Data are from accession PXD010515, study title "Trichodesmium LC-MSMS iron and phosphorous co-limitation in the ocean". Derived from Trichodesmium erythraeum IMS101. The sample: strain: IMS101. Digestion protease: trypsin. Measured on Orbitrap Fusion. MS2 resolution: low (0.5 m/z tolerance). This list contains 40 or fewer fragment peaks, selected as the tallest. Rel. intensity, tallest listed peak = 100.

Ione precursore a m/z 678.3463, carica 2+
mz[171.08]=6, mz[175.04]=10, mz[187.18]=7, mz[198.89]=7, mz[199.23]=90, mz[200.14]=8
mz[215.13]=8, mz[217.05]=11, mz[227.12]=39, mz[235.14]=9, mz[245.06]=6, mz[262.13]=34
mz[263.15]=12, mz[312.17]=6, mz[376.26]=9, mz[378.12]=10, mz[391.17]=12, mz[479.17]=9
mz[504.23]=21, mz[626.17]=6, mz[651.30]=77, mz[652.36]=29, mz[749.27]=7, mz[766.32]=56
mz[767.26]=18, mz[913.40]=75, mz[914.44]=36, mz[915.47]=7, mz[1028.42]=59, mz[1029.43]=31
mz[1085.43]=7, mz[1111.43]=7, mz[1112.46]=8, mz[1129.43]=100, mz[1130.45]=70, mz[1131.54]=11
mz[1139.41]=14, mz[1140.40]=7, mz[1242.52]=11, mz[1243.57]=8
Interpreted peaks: [(175.04, "y1 +R"), (262.13, "y2 +S"), (391.17, "y3 +E"), (504.23, "y4 +L"), (651.30, "y5 +F"), (766.32, "y6 +D"), (913.40, "y7 +F"), (1028.42, "y8 +D"), (1129.43, "y9 +T"), (1242.52, "y10 +L"), (227.12, "b2 +LL"), (245.06, "y2-NH3"), (749.27, "y6-NH3"), (1111.43, "y9-H2O"), (1112.46, "y9-NH3"), (199.23, "a2"), (652.36, "y5 M+1"), (767.26, "y6 M+1"), (914.44, "y7 M+1"), (1029.43, "y8 M+1"), (1130.45, "y9 M+1"), (1243.57, "y10 M+1")]
Leading candidate: LLTDFDFLESR (99%)
PTMs: none
Chemical formula: C62H94N14O20
Calculated mass: 1354.6769 Da
Precursor error: +0.9 ppm
Explained intensity: 84%
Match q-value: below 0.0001
Source protein: WD-40 repeat (Tery_3206, Q10ZJ8)
Location: 39-49
Species: Trichodesmium erythraeum
Measured neutral mass: 1354.678 Da
Order taken from the database: none